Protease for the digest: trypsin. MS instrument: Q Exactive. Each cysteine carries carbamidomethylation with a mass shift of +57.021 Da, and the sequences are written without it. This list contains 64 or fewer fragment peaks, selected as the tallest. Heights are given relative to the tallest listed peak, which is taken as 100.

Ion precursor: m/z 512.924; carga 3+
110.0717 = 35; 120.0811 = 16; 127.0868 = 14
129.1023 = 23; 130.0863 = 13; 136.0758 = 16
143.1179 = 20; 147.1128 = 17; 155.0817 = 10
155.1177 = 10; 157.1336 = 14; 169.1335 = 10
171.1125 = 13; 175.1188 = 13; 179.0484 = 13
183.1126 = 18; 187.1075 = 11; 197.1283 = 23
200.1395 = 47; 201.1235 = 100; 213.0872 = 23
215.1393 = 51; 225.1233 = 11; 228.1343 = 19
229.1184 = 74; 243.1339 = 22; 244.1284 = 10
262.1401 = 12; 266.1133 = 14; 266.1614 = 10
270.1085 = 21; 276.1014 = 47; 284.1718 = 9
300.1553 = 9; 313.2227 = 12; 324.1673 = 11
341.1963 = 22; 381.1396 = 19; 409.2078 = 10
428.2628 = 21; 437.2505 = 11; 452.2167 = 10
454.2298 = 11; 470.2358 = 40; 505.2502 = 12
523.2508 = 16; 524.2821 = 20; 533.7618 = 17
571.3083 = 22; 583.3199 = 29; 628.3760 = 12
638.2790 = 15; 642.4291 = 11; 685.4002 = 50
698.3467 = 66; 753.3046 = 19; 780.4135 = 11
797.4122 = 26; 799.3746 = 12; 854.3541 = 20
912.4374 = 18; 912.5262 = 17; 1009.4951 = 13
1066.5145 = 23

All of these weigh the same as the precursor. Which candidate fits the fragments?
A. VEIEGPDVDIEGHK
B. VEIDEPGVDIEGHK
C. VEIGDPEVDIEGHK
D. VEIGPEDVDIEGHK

Option A: VEIEGPDVDIEGHK. Number of matched b and y ions: 13 for A, 8 for B, 8 for C and 9 for D.

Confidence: secure, 99%
Fragment ions: imm(H) at 110.0717, y1-H2O+ at 129.1023, y1-NH3+ at 130.0863, y1+ at 147.1128, a2+ at 201.1235, b2+ at 229.1184, y2-H2O+ at 266.1614, internal-GPD at 270.1085, y2+ at 284.1718, internal-IEG at 300.1553, y3-NH3+ at 324.1673, y3+ at 341.1963, y4+ at 470.2358, y9++ at 505.2502, y10++ at 533.7618, y5+ at 583.3199, y6+ at 698.3467, y7+ at 797.4122, y8+ at 912.4374, y9+ at 1009.4951, y10+ at 1066.5145